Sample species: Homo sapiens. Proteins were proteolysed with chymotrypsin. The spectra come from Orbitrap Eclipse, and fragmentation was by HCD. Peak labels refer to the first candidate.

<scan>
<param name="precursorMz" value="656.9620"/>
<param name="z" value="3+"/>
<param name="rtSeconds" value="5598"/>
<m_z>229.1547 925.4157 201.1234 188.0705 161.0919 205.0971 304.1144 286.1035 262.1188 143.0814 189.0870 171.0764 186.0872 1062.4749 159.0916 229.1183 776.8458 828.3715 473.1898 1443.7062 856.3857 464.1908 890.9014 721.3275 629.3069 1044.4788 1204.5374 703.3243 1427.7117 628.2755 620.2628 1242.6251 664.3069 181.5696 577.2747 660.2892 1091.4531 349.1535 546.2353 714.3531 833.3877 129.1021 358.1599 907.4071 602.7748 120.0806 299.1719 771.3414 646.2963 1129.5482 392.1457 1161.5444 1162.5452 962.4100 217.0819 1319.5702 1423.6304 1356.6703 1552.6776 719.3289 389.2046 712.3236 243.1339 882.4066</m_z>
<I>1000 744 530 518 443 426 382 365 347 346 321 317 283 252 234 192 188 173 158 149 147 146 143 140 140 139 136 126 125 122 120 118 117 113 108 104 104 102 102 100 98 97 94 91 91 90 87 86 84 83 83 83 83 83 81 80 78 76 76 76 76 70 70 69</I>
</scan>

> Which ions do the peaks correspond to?
y(1) +W: 205.0971
y(2) +G: 262.1188
y(3) +S: 349.1535
y(7): 771.3414
y(8) +G: 828.3715
y(9) +P: 925.4157
y(10) +H: 1062.4749
y(11) +V: 1161.5444
y(13) +DF: 1423.6304
y(13)++: 712.3236
y(14) +E: 1552.6776
y(14)++: 776.8458
y(15)++ +I: 833.3877
y(16)++ +D: 890.9014
b(2) +ST: 189.0870
b(3) +D: 304.1144
b(5) +IE: 546.2353
b(8) +DFV: 907.4071
y(13)-H2O++: 703.3243
b(2)-H2O: 171.0764
b(3)-H2O: 286.1035
a(2): 161.0919
LS internal: 201.1234
TD internal: 217.0819
DI internal: 229.1183
IE internal: 243.1339
DIE internal: 358.1599
EDF internal: 392.1457
PGHGD internal: 464.1908
DIED internal: 473.1898
PGHGDL internal: 577.2747
F immonium: 120.0806
W immonium: 159.0916
y(11) iso1: 1162.5452

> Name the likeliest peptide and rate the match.
1) STDIEDFVHPGHGDLSGW (firm)

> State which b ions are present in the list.
b2, b3, b5 and b8.

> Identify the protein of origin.
Uracil-DNA glycosylase (UNG, P13051), residues 187 to 204.

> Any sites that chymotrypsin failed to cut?
The missed-cleavage count is 2, with no cut after F7 and L15.